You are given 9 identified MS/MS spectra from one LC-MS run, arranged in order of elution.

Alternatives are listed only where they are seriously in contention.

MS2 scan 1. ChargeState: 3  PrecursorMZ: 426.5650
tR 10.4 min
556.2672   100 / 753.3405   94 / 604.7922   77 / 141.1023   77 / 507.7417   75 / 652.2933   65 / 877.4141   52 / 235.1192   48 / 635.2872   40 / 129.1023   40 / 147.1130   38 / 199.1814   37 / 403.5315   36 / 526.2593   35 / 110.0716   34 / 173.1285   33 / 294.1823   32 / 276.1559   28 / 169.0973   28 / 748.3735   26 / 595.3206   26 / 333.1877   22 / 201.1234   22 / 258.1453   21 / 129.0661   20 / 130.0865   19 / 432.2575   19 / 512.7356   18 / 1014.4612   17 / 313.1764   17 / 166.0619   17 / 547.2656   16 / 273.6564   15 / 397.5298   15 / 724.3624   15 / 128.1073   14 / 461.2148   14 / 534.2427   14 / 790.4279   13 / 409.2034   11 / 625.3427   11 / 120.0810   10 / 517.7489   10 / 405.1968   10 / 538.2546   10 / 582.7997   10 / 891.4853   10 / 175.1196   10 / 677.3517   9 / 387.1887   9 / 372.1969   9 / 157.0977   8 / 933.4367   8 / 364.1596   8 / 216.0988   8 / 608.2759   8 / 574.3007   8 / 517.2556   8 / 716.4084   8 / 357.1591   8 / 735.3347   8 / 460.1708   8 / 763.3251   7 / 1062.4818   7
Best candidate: LLC[Carbamidomethyl]TIQQHHK [fairly high, 90%]
Error: +1.7 ppm
Bonds covered: 6 of 9
Stretches of unproven order: Q6-H9
Peak annotations: y1 (147.1130), y5 (677.3517), y6 (790.4279), y7 (891.4853), y8++ (526.2593), y9++ (582.7997), y1-H2O (129.1023), y1-NH3 (130.0865), y8-H2O++ (517.2556), y8-NH3++ (517.7489), a2 (199.1814), H immonium (110.0716)
Looks chimeric with: APPHELTEEEK (3+), giving b2 (169.0973), y2 (276.1559), y3 (405.1968), y4 (534.2427), y5 (635.2872), y6 (748.3735), y7 (877.4141)

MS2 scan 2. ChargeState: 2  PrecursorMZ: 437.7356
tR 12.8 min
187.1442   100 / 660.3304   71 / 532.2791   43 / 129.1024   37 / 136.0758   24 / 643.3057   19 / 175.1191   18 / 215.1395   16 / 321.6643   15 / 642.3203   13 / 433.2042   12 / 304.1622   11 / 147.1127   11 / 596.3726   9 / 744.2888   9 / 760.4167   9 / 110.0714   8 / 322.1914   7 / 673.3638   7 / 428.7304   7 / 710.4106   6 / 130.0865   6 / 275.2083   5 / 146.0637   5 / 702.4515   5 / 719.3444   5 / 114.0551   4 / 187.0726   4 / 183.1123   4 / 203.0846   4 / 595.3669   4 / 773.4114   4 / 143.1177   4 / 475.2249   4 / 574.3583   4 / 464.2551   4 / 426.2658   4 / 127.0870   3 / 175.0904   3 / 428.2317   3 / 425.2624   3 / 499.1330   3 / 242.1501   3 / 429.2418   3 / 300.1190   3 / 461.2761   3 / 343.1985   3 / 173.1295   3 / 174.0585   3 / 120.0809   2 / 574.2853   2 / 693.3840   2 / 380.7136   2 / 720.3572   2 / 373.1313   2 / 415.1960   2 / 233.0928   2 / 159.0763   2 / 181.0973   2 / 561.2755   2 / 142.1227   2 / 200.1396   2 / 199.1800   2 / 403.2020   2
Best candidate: TLQVEER [high, 99%]
Error: +1.2 ppm
Bonds covered: 6 of 6
Stretches of unproven order: none
Peak annotations: y1 (175.1191), y2 (304.1622), y3 (433.2042), y4 (532.2791), y5 (660.3304), y6 (773.4114), b2 (215.1395), b3 (343.1985), y3-H2O (415.1960), y5-H2O (642.3203), y5-NH3 (643.3057), y5-H2O++ (321.6643), a2 (187.1442), precursor-H2O++ (428.7304), int LQ (242.1501)

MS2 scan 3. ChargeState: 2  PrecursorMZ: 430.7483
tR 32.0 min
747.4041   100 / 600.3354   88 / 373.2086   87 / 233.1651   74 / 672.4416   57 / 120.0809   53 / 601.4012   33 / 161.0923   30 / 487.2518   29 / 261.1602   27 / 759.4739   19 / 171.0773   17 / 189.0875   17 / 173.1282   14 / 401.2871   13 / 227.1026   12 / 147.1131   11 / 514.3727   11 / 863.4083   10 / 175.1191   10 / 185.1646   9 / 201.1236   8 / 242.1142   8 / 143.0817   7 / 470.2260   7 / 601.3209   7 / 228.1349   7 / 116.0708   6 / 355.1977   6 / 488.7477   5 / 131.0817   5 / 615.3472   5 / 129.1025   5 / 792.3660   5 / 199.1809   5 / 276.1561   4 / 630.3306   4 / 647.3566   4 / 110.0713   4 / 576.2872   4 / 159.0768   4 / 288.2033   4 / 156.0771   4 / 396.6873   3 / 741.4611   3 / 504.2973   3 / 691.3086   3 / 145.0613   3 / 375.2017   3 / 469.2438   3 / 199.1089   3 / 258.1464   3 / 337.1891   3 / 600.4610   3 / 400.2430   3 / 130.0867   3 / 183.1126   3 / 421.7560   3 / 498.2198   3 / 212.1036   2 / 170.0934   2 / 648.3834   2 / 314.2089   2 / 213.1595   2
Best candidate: IFLNPEK [high, 99%]
Error: +2.0 ppm
Bonds covered: 6 of 6
Stretches of unproven order: none
Peak annotations: y1 (147.1131), y2 (276.1561), y3 (373.2086), y4 (487.2518), y5 (600.3354), y6 (747.4041), b2 (261.1602), y1-H2O (129.1025), y1-NH3 (130.0867), y2-H2O (258.1464), y3-H2O (355.1977), y4-H2O (469.2438), y4-NH3 (470.2260), a2 (233.1651), int PE-CO (199.1089), int NP (212.1036), int PE (227.1026), int LN (228.1349), int FLN (375.2017), F immonium (120.0809)
Looks chimeric with: TSASIILR (2+), giving y1 (175.1191), b2 (189.0875), y2 (288.2033), y3 (401.2871), y4 (514.3727), y5 (601.4012), y6 (672.4416), y7 (759.4739)

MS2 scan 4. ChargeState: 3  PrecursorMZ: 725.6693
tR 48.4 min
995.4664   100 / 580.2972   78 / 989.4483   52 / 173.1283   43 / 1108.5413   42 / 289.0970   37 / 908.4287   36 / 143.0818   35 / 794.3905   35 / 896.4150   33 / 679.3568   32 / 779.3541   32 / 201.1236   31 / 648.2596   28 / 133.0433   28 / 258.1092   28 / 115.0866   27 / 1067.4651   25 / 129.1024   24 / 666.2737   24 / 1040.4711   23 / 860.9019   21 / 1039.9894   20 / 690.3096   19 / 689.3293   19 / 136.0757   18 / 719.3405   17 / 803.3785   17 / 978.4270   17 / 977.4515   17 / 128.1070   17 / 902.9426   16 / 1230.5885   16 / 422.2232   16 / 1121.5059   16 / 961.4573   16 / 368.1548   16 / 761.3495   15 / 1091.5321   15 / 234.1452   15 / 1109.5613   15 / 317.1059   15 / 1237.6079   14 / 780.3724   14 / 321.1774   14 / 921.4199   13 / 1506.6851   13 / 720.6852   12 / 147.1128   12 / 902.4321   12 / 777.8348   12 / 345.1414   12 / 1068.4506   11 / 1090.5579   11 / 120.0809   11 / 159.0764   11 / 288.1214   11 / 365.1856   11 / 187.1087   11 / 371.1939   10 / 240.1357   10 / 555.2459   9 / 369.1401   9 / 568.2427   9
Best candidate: AADSGTYIC[Carbamidomethyl]QLSNDVGTTSSK [high, 99%]
Error: +2.9 ppm
Bonds covered: 15 of 20
Stretches of unproven order: G5-Y7, C9-Q10, G16-T17
Peak annotations: y1 (147.1128), y2 (234.1452), y3 (321.1774), y4 (422.2232), y6 (580.2972), y7 (679.3568), y8 (794.3905), y9 (908.4287), y10 (995.4664), y11 (1108.5413), b2 (143.0818), b3 (258.1092), b4 (345.1414), b7 (666.2737), b8 (779.3541), y1-H2O (129.1024), y10-H2O (977.4515), y11-NH3 (1091.5321), y13-NH3++ (690.3096), b7-H2O (648.2596), b8-H2O (761.3495), a2 (115.0866), int GT (159.0764), int LS-CO (173.1283), int LS (201.1236), int C[Carbamidomethyl]Q (289.0970), C(cam) immonium (133.0433), Y immonium (136.0757)

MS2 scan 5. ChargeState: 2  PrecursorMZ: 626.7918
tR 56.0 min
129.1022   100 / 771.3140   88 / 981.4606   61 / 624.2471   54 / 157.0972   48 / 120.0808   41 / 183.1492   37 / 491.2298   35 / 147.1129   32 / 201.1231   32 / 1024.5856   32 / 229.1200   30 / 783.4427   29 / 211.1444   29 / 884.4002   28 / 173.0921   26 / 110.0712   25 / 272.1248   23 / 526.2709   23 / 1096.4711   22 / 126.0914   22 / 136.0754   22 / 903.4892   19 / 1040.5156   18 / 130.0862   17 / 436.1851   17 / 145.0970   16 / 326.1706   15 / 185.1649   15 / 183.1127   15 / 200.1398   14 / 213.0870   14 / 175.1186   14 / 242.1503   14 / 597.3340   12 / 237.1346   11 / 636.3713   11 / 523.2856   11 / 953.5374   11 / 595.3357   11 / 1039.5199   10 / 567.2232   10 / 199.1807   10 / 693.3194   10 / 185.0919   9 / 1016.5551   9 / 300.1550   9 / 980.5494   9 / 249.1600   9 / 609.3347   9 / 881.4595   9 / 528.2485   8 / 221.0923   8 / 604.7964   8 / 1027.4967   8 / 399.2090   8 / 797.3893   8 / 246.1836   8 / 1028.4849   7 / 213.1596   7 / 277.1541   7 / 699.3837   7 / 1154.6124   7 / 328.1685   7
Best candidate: GVDPLFGMC[Carbamidomethyl]EK [high, 99%]
Error: +5.0 ppm
Bonds covered: 8 of 10
Stretches of unproven order: G1-V2, C9-E10
Peak annotations: y1 (147.1129), y3 (436.1851), y4 (567.2232), y5 (624.2471), y6 (771.3140), y7 (884.4002), y8 (981.4606), y8++ (491.2298), y9 (1096.4711), b2 (157.0972), b3 (272.1248), y1-NH3 (130.0862), a2 (129.1022), int PL-CO (183.1492), int DP-CO (185.0919), int PL (211.1444), int DP (213.0870), int DPL (326.1706), F immonium (120.0808)

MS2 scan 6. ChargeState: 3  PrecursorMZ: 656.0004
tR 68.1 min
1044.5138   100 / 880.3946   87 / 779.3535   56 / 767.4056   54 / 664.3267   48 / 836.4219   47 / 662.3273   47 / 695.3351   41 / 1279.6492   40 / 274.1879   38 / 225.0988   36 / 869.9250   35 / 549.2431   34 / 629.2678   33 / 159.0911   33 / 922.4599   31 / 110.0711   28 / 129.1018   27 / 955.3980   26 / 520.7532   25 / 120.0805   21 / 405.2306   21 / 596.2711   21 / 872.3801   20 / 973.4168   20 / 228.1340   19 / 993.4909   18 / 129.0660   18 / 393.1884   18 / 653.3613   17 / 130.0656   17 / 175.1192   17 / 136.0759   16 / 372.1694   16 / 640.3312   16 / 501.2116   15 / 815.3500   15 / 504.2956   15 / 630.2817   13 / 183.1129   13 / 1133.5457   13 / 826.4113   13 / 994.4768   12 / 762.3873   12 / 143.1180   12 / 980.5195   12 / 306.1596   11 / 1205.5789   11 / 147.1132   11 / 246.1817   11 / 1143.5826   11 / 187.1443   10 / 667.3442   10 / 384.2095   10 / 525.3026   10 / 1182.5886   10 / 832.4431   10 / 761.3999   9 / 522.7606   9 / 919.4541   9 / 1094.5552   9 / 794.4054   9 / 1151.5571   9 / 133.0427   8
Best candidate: GAVSELEHVPDAVLC[Carbamidomethyl]DVR [fairly high, 90%]
Error: +8.5 ppm
Bonds covered: 11 of 17
Stretches of unproven order: G1-A2, E5-H8, P10-D11, C15-D16
Peak annotations: y1 (175.1192), y2 (274.1879), y4 (549.2431), y5 (662.3273), y6 (761.3999), y7 (832.4431), y9 (1044.5138), y9++ (522.7606), y10 (1143.5826), y14++ (826.4113), y15++ (869.9250), y16++ (919.4541), b2 (129.0660), b3 (228.1340), b9 (922.4599), b12 (1205.5789), H immonium (110.0711), C(cam) immonium (133.0427)
Looks chimeric with: SHFEQWGTLTDC[Carbamidomethyl]VVMR (3+), giving b2 (225.0988), y2 (306.1596), b3 (372.1694), y3 (405.2306), b4 (501.2116), y4 (504.2956), b5 (629.2678), y5 (664.3267), y6 (779.3535), b6 (815.3500), b8 (973.4168), y8 (993.4909), y10 (1151.5571)

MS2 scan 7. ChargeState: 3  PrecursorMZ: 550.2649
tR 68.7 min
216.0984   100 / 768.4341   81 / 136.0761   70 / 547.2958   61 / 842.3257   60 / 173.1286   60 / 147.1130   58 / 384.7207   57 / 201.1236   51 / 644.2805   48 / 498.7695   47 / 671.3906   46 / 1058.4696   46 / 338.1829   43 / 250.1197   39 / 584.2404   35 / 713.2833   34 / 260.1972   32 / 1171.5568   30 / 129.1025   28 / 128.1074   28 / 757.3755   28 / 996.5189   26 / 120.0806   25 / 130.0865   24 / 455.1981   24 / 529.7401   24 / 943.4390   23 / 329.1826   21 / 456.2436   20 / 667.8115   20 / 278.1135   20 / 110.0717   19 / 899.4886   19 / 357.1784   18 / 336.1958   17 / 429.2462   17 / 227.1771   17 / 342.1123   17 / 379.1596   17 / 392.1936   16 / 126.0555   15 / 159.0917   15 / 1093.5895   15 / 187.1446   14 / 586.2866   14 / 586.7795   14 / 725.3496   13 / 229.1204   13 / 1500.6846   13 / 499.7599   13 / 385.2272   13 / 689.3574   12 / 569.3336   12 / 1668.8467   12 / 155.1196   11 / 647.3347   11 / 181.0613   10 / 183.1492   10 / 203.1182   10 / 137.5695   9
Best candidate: VTNYLDWIHDNMK [high, 99%]
Error: +0.8 ppm
Bonds covered: 9 of 12
Stretches of unproven order: V1-T2, H9-D10, N11-M12
Peak annotations: y1 (147.1130), y3 (392.1936), y5 (644.2805), y6 (757.3755), y7 (943.4390), y8 (1058.4696), y8++ (529.7401), y9 (1171.5568), y9++ (586.2866), y10++ (667.8115), b2 (201.1236), y1-H2O (129.1025), y1-NH3 (130.0865), a2 (173.1286), int TNY (379.1596), H immonium (110.0717), Y immonium (136.0761), W immonium (159.0917)

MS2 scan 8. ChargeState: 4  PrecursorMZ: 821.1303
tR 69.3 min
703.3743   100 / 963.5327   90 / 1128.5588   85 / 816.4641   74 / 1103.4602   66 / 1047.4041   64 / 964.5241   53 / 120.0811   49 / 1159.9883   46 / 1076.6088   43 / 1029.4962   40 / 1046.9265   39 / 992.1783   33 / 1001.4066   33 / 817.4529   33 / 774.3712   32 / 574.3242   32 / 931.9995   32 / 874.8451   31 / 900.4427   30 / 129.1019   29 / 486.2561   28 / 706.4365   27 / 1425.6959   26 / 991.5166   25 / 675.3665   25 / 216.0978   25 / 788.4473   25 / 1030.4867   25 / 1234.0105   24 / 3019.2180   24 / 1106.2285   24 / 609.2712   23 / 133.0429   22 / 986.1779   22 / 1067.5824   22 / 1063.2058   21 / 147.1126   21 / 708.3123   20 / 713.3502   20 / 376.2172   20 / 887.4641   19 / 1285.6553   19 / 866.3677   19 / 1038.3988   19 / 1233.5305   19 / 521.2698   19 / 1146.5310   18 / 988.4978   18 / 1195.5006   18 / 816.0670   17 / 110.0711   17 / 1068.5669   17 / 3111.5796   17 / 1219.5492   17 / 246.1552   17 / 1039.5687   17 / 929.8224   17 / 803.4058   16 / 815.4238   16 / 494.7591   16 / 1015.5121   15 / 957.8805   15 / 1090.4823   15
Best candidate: HEENVEQSC[Carbamidomethyl]EPGHQSPSC[Carbamidomethyl]ILFIENLTAR [fairly high, 90%]
Error: +1.3 ppm
Bonds covered: 11 of 27
Stretches of unproven order: H1-V5, E6-Q7, S8-S15, P16-S17, N24-T26, A27-R28
Peak annotations: y2 (246.1552), y5 (574.3242), y6 (703.3743), y7 (816.4641), y8 (963.5327), y9 (1076.6088), y11++ (675.3665), b5 (609.2712), b7 (866.3677), b15++ (874.8451), b18++ (1046.9265), b19++ (1103.4602), b20++ (1159.9883), b21++ (1233.5305), b17-H2O++ (957.8805), b18-NH3++ (1038.3988), H immonium (110.0711), F immonium (120.0811), C(cam) immonium (133.0429)

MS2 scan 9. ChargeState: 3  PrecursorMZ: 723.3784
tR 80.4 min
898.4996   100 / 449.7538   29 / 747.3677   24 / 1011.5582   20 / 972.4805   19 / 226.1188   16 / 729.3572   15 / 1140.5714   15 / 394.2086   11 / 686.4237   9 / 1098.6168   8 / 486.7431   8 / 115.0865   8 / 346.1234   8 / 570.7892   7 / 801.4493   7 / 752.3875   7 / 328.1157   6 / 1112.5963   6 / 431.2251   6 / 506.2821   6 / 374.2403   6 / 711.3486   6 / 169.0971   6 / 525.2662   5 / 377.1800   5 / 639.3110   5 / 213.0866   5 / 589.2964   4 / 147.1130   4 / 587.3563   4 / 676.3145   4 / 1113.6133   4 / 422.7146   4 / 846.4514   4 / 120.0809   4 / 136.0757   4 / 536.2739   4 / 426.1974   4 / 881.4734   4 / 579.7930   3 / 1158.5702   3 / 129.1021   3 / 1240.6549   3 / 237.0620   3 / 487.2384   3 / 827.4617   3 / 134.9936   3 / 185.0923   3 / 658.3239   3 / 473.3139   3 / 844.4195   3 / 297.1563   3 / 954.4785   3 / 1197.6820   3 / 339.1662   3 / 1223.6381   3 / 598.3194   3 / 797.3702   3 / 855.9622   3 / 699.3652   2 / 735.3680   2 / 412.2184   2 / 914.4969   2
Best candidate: ESEIPASTIQTPSYGFSLLK [fairly high, 90%]
Error: +3.9 ppm
Bonds covered: 7 of 19
Stretches of unproven order: E1-E3, I4-I9, Y14-L19
Peak annotations: y1 (147.1130), y7 (827.4617), y8 (914.4969), y9 (1011.5582), y9++ (506.2821), y10 (1112.5963), y11 (1240.6549), b3 (346.1234), y1-H2O (129.1021), y11-NH3 (1223.6381), y16-H2O++ (846.4514), b3-H2O (328.1157), b8-H2O (797.3702), F immonium (120.0809), Y immonium (136.0757)

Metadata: The sample derives from Mus musculus. Recorded for this sample: material: primary myoblasts; genotype: floxed control (Tnf flox); time: 2 days differentiation; extract: nuclear protein fraction. Protease used: trypsin. Mass spectrometer: Orbitrap Exploris 480. Fragmentation method: HCD.